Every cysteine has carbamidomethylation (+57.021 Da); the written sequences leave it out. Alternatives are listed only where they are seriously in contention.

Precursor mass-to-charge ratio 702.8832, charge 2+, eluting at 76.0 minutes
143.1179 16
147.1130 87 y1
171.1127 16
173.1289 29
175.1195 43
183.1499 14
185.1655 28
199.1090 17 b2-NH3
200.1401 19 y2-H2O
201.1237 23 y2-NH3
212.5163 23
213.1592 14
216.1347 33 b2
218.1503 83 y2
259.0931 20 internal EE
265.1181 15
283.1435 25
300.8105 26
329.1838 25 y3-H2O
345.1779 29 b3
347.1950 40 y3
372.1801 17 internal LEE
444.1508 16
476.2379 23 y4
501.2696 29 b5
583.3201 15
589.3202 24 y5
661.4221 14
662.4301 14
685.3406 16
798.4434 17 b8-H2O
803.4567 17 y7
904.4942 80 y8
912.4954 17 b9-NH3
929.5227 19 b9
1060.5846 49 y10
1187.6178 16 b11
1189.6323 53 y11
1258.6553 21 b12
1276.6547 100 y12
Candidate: KSEGVTTILEEAK, near certain
PTMs: none
Chemical formula: C60H105N15O23
Calculated monoisotopic mass: 1403.7508 Da
Precursor mass error: +0.8 ppm
Intensity explained: 73%
Bonds covered: 10 of 12
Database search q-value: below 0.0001
Source protein: Protein diaphanous homolog 1 (Diaph1, F1M775)
Precursor neutral mass: 1403.752 Da
Residues whose order the peaks leave open: G4-V5, T7-I8

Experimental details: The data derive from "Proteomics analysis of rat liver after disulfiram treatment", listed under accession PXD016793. Taxonomy: Rattus norvegicus. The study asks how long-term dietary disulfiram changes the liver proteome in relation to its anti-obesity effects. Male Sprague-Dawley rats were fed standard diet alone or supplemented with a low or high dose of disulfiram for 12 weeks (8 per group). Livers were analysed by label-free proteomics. Liver homogenized in sodium deoxycholate buffer, reduced/alkylated (TCEP, chloroacetamide), trypsin digested, SDB-RPS StageTip cleanup; nanoLC C18 120 min gradient, Q Exactive HF-X DDA top20 HCD positive mode; MaxQuant LFQ. Sample conditions: strain: Sprague-Dawley; material: liver; treatment: disulfiram; dose: 100 mg/kg body weight; medium: standard diet; time: 12 weeks. Peptides were produced with trypsin as the protease. These are HCD spectra.